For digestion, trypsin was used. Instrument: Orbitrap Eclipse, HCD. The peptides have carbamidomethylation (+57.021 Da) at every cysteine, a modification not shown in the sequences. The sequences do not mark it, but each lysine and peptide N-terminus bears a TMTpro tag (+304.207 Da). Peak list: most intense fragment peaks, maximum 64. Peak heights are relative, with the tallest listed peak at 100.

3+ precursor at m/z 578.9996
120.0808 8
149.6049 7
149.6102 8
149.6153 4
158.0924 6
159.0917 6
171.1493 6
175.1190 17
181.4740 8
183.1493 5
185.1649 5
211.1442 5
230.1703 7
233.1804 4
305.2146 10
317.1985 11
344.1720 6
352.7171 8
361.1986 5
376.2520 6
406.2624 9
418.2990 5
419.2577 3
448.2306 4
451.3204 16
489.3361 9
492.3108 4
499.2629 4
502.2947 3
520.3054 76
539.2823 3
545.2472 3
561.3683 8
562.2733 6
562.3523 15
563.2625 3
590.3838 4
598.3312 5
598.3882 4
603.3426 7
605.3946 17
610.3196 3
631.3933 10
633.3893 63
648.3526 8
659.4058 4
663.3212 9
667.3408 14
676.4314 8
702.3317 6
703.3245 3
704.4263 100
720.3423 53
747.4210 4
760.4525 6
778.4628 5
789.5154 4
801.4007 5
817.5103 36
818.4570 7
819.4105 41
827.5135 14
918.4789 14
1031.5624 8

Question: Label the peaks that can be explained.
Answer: 175.12 -> y1 | 361.20 -> y2 | 448.23 -> y3 | 562.27 -> y4 | 663.32 -> y5 | 720.34 -> y6 | 819.41 -> y7 | 918.48 -> y8 | 1031.56 -> y9 | 406.26 -> b1 | 520.31 -> b2 | 633.39 -> b3 | 704.43 -> b4 | 817.51 -> b5 | 158.09 -> y1-NH3 | 344.17 -> y2-NH3 | 545.25 -> y4-NH3 | 702.33 -> y6-H2O | 801.40 -> y7-H2O | 502.29 -> b2-H2O | 492.31 -> a2 | 605.39 -> a3 | 676.43 -> a4 | 789.52 -> a5 | 159.09 -> Imm-W | 305.21 -> cleaved tag

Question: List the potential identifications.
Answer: TNLALVVGTNSWR (confidence 0.99)

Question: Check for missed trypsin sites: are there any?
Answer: The peptide contains none.